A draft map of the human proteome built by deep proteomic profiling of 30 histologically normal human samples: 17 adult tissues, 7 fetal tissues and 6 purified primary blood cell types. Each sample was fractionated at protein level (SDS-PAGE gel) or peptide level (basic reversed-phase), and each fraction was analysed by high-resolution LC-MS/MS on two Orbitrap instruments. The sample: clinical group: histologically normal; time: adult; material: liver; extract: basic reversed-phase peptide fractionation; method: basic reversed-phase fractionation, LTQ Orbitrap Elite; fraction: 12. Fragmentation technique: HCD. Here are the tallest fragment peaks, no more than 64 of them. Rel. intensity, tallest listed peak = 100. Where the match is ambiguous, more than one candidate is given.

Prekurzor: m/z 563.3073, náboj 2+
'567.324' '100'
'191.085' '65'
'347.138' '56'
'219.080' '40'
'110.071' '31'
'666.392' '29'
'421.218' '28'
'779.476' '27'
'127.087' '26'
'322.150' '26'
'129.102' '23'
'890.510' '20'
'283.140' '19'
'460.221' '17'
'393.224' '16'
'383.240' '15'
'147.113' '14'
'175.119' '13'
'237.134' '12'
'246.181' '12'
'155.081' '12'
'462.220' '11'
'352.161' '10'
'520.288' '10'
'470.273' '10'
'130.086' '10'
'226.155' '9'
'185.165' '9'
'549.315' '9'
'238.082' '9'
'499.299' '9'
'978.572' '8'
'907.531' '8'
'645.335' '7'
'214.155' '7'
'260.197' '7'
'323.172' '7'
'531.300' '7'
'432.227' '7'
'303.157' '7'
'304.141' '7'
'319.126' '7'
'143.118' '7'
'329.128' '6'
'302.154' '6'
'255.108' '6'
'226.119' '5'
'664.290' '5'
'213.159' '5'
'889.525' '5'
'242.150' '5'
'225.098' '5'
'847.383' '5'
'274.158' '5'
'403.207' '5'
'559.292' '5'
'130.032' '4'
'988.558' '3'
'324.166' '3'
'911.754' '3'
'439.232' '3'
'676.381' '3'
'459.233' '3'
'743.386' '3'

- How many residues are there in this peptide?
  10 residues long.

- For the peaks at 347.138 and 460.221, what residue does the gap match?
  Observed difference: 113.083. Matching residue: leucine or isoleucine (L/I). Residue mass: 113.084.

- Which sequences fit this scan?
  M[+15.9949]AQLVPSHVK, firm

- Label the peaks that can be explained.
  147.113  y(1)
246.181  y(2)
383.240  y(3)
470.273  y(4)
567.324  y(5)
666.392  y(6)
779.476  y(7)
907.531  y(8)
978.572  y(9)
219.080  b(2)
347.138  b(3)
460.221  b(4)
559.292  b(5)
129.102  y(1)-H2O
130.086  y(1)-NH3
549.315  y(5)-H2O
889.525  y(8)-H2O
890.510  y(8)-NH3
155.081  b(2)-CH4SO
283.140  b(3)-CH4SO
329.128  b(3)-H2O
191.085  a(2)
432.227  a(4)
185.165  internal LV-CO
213.159  internal LV
214.155  internal QL-CO
225.098  internal SH
237.134  internal HV
242.150  internal QL
304.141  internal PSH-H2O
322.150  internal PSH
324.166  internal SHV
421.218  internal VPSH
110.071  Imm-H

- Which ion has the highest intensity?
  m/z 567.324 is due to y(5), that is, the last 5 residues (PSHVK), charge 1+.

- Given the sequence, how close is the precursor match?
  The error is -1.0 ppm, given a calculated m/z of 563.3079.